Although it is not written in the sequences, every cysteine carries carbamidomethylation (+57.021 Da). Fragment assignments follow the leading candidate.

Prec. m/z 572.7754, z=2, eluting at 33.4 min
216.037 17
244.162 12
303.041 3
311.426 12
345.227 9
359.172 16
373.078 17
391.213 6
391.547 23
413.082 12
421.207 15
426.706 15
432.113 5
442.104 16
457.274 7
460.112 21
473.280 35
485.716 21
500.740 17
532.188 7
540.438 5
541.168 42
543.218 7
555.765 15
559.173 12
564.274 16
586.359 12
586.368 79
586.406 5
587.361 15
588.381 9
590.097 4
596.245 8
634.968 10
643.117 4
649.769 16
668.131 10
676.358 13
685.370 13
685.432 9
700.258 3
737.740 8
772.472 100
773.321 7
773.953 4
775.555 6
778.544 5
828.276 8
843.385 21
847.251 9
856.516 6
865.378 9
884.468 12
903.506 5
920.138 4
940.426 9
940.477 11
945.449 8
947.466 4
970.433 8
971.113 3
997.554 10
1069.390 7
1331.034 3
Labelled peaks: 345.227 y(3)+ | 373.078 b(2)+ | 432.113 a(3)+ | 442.104 b(3)-H2O+ | 460.112 b(3)+ | 473.280 y(4)+ | 541.168 b(4)-H2O+ | 559.173 b(4)+ | 586.368 y(5)+ | 685.432 y(6)+ | 772.472 y(7)+ | 884.468 y(8)-NH3+ | 970.433 b(8)+
Best candidate: Y[+79.9663]ESVLQLGR
How sure: very high, 99%
Alternative assignments: none
Molecular formula: C47H78N13O18P
Calculated monoisotopic mass: 1143.5325 Da
Precursor error: +3.2 ppm
Share of listed intensity explained: 42%
Cleavages seen: 6 of 8
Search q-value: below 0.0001
Source protein: Arfaptin-2 (ARFIP2, P53365)
Location: 140-148
Observed mass: 1143.536 Da

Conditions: The origin of the sample is Homo sapiens. Recorded for this sample: strain: HEK293T; material: cell lysate; extract: TiO2 phosphopeptide enrichment. Digestion of the proteins employed trypsin.